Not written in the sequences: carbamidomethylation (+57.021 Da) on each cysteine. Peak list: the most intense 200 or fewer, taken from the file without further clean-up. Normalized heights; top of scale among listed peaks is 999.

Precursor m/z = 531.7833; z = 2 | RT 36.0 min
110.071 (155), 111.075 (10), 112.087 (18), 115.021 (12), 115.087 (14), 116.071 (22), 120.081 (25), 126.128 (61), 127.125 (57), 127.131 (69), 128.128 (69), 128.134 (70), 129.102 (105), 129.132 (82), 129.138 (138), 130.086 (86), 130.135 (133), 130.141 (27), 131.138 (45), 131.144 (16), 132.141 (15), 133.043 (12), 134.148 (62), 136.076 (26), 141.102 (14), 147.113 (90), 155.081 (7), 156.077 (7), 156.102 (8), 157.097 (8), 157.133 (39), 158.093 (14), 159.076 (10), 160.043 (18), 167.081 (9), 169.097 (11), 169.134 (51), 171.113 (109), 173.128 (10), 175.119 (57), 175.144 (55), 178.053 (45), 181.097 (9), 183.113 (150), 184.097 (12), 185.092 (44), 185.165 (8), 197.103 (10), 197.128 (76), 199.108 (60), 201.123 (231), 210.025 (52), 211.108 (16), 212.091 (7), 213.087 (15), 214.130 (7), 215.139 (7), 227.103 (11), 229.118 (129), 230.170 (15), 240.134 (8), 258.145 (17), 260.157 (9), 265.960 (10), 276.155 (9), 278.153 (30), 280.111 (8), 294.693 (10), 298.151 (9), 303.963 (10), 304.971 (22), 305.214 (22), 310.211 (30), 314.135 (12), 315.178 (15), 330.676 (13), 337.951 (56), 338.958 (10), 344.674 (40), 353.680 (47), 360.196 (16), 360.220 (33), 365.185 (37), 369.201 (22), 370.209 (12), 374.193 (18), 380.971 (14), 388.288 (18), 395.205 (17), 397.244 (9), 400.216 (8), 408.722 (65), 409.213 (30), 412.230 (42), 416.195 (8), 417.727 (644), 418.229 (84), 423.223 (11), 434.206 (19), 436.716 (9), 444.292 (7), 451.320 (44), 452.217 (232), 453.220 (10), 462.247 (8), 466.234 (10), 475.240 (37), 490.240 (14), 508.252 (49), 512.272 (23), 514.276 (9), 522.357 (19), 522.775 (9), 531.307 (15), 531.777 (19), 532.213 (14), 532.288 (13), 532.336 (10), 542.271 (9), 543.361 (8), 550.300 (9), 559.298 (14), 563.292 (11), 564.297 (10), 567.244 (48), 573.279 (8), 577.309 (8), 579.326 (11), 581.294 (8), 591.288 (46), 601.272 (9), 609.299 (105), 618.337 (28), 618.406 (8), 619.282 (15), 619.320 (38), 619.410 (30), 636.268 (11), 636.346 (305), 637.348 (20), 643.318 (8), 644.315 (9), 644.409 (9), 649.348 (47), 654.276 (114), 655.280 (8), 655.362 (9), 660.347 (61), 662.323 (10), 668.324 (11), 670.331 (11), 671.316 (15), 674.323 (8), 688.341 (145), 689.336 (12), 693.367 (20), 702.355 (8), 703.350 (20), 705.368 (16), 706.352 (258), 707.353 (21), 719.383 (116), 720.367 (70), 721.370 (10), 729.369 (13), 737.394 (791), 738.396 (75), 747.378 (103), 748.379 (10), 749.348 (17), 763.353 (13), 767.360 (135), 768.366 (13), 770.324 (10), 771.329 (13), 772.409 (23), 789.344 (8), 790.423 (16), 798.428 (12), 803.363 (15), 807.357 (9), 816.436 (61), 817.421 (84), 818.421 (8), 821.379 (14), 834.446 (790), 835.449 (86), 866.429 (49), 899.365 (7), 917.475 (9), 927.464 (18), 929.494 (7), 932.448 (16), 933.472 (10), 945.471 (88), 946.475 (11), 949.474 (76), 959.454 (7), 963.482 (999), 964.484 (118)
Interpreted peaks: 147.113 [y1]; 276.155 [y2]; 423.223 [y3]; 579.326 [y4]; 636.346 [y5]; 737.394 [y6]; 369.201 [y6^2]; 834.446 [y7]; 417.727 [y7^2]; 949.474 [y8]; 475.240 [y8^2]; 229.118 [b2]; 129.102 [y1-H2O]; 130.086 [y1-NH3]; 258.145 [y2-H2O]; 618.337 [y5-H2O]; 619.320 [y5-NH3]; 719.383 [y6-H2O]; 720.367 [y6-NH3]; 360.196 [y6-H2O^2]; 816.436 [y7-H2O]; 817.421 [y7-NH3]; 408.722 [y7-H2O^2]; 932.448 [y8-NH3]; 211.108 [b2-H2O]; 466.234 [b5-H2O]; 201.123 [a2]; 522.775 [prec-H2O^2]; 159.076 [internal TG]; 171.113 [internal PT-CO]; 181.097 [internal PT-H2O]; 185.092 [internal DP-CO]; 199.108 [internal PT]; 213.087 [internal DP]; 214.130 [internal GR]; 314.135 [internal DPT]; 315.178 [internal TGR]; 412.230 [internal PTGR]; 462.247 [internal TGRF]; 490.240 [internal GRFE]; 559.298 [internal PTGRF]; 688.341 [internal PTGRFE]; 112.087 [imm R-NH3]; 120.081 [imm F]; 418.229 [y7^2 isotope]; 637.348 [y5 isotope]; 721.370 [y6-NH3 isotope]; 738.396 [y6 isotope]; 818.421 [y7-NH3 isotope]; 835.449 [y7 isotope]
Candidate peptides:
  LDPTGRFEK (prob. 99%)
Formula: C47H75N13O15; Explained intensity: 46%; Bonds covered: 8 of 8; Source protein: 2,4-dienoyl-CoA reductase [(3E)-enoyl-CoA-producing], mitochondrial (Decr1, Q9CQ62); Protein positions: 252-260; Observed mass: 1061.552 Da; Order taken from the database: none

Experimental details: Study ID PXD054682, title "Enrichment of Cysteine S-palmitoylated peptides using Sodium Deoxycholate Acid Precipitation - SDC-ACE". The study covers Acyrthosiphon pisum and Mus musculus. Recorded for this sample: material: tissue membrane protein fraction (pooled TMT mix of six tissues); tmt channels: kidney, heart, brain, liver, brown adipose tissue, white adipose tissue (2 replicates each), tissue mixture; extract: SDC-ACE enriched de-palmitoylated peptides; method: TMTpro labelling, high pH RP fractionation, Orbitrap Exploris 480, HCD; fraction: high pH fraction 03. Proteins were cut into peptides with trypsin. Fragmentation = HCD.